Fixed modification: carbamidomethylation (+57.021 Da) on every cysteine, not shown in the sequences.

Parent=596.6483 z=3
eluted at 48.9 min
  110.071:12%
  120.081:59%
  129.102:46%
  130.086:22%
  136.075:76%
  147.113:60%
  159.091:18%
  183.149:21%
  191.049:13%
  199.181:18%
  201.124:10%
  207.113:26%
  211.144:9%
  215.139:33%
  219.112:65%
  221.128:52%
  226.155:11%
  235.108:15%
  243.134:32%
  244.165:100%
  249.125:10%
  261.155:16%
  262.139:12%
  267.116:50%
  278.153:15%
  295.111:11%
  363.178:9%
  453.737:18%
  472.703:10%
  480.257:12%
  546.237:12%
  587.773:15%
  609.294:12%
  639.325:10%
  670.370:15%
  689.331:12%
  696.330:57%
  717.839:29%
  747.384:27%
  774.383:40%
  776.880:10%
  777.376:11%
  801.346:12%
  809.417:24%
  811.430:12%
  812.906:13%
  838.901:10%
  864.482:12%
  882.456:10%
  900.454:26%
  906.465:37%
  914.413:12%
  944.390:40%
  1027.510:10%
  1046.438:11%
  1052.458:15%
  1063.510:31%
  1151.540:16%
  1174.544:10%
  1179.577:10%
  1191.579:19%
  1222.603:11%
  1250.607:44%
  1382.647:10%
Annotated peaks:
y4	480.257
y5	609.294
y6	696.330
y7	809.417
y8	906.465
y8++	453.737
y11	1191.579
b8	811.430
b9	882.456
a2	199.181
immonium F	120.081
Leading candidate: IIQGQGVDAPLSETGFR
Confidence: probable, 90%
Calculated mass: 1786.9214 Da
Precursor error: +1.0 ppm
Intensity explained: 18%
Taxon: Mus musculus
Neutral mass: 1786.923 Da
Residues the ladder does not order: I1-G6, V7-D8, T14-R17

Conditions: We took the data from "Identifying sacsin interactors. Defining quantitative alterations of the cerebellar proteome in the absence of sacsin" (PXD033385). The study's record names Homo sapiens and Mus musculus. The sample: strain: C57BL/6; material: cerebellum; genotype: Sacs knockout; extract: whole tissue lysate (8 M urea); method: Orbitrap Exploris 480. Protease for the digest: trypsin. Fragmentation method: HCD.